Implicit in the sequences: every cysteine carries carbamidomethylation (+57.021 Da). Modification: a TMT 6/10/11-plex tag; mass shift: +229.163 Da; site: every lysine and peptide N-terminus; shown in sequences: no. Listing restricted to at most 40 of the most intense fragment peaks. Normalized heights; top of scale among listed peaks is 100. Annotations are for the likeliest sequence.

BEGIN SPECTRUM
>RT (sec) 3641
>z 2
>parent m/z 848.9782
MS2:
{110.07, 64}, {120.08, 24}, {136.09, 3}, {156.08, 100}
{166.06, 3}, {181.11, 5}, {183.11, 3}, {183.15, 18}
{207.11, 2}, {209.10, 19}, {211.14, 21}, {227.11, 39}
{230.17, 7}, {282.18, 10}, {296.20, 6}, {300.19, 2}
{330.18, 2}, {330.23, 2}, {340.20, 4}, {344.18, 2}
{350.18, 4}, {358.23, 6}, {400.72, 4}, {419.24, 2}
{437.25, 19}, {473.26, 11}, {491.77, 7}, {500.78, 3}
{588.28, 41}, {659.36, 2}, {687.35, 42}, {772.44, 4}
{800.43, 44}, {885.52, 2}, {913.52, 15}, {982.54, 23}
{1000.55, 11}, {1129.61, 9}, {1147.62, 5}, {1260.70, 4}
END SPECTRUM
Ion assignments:
  156.08 y1 +H
  227.11 y2 +A
  340.20 y3 +L
  437.25 y4 +P
  358.23 b1 +Q
  473.26 b2 +D
  588.28 b3 +D
  687.35 b4 +V
  800.43 b5 +L
  913.52 b6 +I
  1000.55 b7 +S
  1147.62 b8 +F
  1260.70 b9 +L
  209.10 y2-H2O
  419.24 y4-H2O
  982.54 b7-H2O
  1129.61 b8-H2O
  330.23 a1
  659.36 a4
  772.44 a5
  885.52 a6
  183.15 int. LP-CO
  211.14 int. LP
  282.18 int. PLA
  110.07 immonium H
  120.08 immonium F
  230.17 cleaved tag
Match: QDDVLISFLPLAH
Chance of being right: 99%
Other candidates: none close
Molecular formula: C76[13C]4H126N17[15N]O22; Precursor mass error: +1.2 ppm; Matched intensity: 92%; Cleavages seen: 12 of 12; Protein's organism: Mus musculus; Neutral mass: 1695.942 Da; Order not fixed by the main ion series: none

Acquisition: Species: Mus musculus. Sample conditions: strain: C57BL/6 background; material: tibialis anterior muscle; health: mixed: healthy and Duchenne muscular dystrophy models; time: 80 weeks of age; multiplexed genotypes: wild type, mdx, mdx52 (3 mice each); fraction: IEF fraction 20. Proteolytic enzyme: trypsin. Spectra were recorded on Q Exactive using HCD fragmentation.